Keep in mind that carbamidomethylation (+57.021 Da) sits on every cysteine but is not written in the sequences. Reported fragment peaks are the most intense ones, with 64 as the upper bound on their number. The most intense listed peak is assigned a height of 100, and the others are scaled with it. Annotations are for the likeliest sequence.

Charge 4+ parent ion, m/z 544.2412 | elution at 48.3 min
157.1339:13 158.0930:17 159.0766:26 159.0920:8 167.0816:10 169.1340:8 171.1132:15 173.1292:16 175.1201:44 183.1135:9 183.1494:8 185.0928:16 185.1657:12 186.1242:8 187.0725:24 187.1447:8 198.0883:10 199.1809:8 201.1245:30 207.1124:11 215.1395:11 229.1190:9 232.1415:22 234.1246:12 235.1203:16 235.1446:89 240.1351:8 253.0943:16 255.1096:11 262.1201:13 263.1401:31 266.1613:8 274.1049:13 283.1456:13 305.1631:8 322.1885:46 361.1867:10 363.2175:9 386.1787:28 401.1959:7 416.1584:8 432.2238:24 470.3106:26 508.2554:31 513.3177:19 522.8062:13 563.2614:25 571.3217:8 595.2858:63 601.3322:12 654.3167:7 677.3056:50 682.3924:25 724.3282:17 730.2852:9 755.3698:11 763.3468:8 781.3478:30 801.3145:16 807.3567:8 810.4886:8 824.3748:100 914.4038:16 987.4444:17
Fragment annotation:
175.1201: y1
322.1885: y2
508.2554: y4
595.2858: y5
724.3282: y6
781.3478: y7
171.1132: b2
914.4038: b9
158.0930: y1-NH3
305.1631: y2-NH3
763.3468: y7-H2O
274.1049: int(GES)
416.1584: int(YHD)
Match: IGAYHDGEAYGGTTGESGEFR (high, 90%)
Mods: none
Elemental formula: C93H132N26O35
Monoisotopic mass: 2172.9348 Da
Precursor mass error: +0.4 ppm
Intensity explained: 26%
Order not fixed by the main ion series: I1-G2, A3-A9, Y10-T14, G18-E19
Likely also present: VYFNMAEGR/2 at m/z 543.76, with y2 232.1415, b2 263.1401, y3 361.1867, y4 432.2238, y5 563.2614, y6 677.3056, y7 824.3748, y8 987.4444

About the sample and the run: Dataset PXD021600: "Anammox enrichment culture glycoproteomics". Organisms in this study: Candidatus Kuenenia stuttgartensis and Candidatus Brocadia sapporoensis. The study characterises the surface-layer protein glycosylation of anammox bacteria, mainly Ca. Kuenenia stuttgartiensis, using a new untargeted glycoproteomics approach that bins glycan masses from high-resolution shotgun proteomics data. Enrichment culture biomass and a gel-isolated putative surface-layer protein of Ca. Brocadia sapporoensis were analysed. The proteins were cleaved with trypsin. Spectra were recorded on Q Exactive using HCD fragmentation.